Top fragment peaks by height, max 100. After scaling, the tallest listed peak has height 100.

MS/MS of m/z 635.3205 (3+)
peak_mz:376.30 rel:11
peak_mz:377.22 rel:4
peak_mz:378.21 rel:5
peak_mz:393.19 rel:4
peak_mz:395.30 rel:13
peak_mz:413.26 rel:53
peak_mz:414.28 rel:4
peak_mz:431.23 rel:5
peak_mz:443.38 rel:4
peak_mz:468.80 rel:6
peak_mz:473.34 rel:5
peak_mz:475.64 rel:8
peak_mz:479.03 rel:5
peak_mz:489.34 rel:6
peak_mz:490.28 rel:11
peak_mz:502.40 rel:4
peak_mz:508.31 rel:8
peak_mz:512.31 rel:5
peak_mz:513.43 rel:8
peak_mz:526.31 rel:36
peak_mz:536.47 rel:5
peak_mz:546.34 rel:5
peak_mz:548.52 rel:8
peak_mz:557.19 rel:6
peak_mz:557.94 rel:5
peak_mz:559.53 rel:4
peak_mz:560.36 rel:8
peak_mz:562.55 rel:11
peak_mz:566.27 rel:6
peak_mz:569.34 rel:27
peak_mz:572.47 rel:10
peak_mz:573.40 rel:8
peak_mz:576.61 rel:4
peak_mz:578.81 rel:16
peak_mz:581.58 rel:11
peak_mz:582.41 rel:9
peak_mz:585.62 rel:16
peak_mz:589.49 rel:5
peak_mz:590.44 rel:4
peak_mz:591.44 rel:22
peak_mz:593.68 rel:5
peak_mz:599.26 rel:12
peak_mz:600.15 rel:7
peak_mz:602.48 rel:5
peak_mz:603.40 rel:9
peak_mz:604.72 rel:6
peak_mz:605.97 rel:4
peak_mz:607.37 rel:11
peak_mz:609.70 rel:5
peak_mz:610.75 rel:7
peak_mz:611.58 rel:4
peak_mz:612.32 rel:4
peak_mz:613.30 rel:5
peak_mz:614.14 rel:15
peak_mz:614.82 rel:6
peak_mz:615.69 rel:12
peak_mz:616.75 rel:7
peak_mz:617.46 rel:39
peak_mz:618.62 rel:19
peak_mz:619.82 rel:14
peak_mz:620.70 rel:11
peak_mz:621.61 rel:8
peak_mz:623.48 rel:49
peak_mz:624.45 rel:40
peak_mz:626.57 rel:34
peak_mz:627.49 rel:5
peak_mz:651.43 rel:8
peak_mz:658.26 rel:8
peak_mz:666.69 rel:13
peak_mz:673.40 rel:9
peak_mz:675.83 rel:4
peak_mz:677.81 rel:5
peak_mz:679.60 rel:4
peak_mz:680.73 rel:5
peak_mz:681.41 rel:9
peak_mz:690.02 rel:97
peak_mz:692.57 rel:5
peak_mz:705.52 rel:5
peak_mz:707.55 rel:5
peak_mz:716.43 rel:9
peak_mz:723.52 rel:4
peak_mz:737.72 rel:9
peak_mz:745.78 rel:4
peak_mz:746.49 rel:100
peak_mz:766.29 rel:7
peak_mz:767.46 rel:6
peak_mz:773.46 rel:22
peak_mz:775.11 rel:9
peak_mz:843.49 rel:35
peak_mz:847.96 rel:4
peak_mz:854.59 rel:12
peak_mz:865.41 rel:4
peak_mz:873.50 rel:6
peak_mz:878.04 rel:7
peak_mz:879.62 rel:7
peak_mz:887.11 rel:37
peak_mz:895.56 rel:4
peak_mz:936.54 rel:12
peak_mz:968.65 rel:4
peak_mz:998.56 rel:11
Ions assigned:
413.26 y(4)
526.31 y(5) +I
854.59 y(8) +SQI
968.65 y(9) +N
490.28 b(2) +[TMT6plex]-ME
773.46 b(5) +PAD
936.54 b(6) +Y
690.02 b(10)++
746.49 b(11)++ +I
775.11 b(12)++ +G
843.49 b(13)++ +H
887.11 b(14)++ +S
395.30 y(4)-H2O
508.31 y(5)-H2O
560.36 b(8)-H2O++
569.34 b(8)++ or b(3)-H2O
414.28 y(4) isotope
Possible identities:
  [TMT6plex]-MEPADYNSQIIGHSI | firm
Theoretical neutral mass: 1902.9349 Da
Mass error: +2.5 ppm
Cleavages seen: 9 of 14
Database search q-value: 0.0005
From protein: Nuclear receptor subfamily 2 group C member 1 (NR2C1, P13056)
Residues: 589-603

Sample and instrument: The sample originates from Homo sapiens. The proteins were cleaved with trypsin. Acquisition: CID on Orbitrap Fusion Lumos. The fragment scans are low resolution (about ±0.5 m/z).